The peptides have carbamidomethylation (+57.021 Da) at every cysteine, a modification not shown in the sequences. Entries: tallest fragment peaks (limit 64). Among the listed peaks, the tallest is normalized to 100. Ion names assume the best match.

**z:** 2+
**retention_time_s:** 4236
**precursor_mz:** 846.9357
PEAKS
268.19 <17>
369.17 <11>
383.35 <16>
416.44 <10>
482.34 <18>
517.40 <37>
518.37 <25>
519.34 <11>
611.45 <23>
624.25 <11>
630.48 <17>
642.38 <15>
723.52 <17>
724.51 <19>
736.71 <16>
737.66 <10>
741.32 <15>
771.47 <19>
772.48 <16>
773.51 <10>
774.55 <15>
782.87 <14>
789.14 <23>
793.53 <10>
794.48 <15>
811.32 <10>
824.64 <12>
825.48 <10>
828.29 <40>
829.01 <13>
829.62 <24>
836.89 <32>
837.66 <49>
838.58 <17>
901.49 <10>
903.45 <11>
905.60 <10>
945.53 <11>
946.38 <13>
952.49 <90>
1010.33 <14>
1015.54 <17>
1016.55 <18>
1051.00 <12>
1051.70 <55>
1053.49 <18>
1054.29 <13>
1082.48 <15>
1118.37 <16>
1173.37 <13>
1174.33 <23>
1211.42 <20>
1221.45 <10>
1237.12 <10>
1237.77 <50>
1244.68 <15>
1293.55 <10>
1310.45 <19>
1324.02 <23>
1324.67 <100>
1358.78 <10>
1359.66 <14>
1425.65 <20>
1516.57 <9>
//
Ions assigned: 1324.67: y(11), 952.49: y(8), 1051.70: y(9), 1237.77: y(10), 837.66: precursor-H2O^2, 517.40: y(9)-H2O^2, 611.45: y(5), 1425.65: b(13), 724.51: y(6), 482.34: y(4), 268.19: y(2), 723.52: b(7)-H2O, 383.35: y(3), 741.32: b(7), 642.38: b(6), 1082.48: b(10), 369.17: b(4), 624.25: b(6)-H2O
Matches:
  SPAISWVNNLEVDSR(+6.02), probability 99%
Mods: a heavy SILAC label on R15
Calculated monoisotopic mass: 1691.8574 Da
Mass error: -0.3 ppm
Share of listed intensity explained: 45%
Bonds covered: 9 of 14
Protein: UDP-glucose:glycoprotein glucosyltransferase 1 (Uggt1, Q6P5E4)
Location: 455-469
Measured neutral mass: 1691.857 Da
Residues the ladder does not order: S1-I4, S14-R15

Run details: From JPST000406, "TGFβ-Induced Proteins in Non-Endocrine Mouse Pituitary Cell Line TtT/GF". The biological source of the sample is Mus musculus. Recorded for this sample: strain: TtT/GF; material: cultured cells; silac mix: vehicle (light) and SB431542 TGFβ receptor I inhibitor (heavy); fraction: fraction 3. The proteins were cleaved with trypsin. The instrument used was LTQ Orbitrap. MS2 resolution: low (0.5 m/z tolerance).